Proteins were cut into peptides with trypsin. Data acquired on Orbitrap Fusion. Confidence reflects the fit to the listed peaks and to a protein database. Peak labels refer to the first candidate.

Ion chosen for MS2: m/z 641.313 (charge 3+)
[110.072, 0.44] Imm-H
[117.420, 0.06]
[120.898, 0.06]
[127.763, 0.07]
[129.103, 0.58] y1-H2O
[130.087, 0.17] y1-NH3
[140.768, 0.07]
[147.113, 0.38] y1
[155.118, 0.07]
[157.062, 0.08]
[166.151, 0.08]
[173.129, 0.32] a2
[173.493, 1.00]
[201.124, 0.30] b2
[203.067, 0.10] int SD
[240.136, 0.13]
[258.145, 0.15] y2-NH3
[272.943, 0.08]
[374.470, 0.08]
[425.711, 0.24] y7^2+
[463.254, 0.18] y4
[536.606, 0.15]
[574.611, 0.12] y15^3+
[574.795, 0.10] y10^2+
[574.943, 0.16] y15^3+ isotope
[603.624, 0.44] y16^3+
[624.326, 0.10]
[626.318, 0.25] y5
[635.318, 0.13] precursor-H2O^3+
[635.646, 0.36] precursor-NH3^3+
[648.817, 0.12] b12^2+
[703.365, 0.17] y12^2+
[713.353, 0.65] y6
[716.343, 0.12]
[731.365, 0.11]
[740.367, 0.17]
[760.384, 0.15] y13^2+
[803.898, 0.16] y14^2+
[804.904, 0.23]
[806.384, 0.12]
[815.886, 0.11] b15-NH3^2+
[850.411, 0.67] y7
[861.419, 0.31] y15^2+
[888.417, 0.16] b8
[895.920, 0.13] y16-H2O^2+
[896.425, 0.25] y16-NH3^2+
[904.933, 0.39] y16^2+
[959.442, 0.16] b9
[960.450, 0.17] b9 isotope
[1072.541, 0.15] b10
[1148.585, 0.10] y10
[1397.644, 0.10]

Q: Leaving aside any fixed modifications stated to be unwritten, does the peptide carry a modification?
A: No.

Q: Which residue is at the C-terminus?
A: K (lysine).

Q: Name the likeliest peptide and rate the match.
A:
1) LSDSNKENALHSYSTQK (0.99)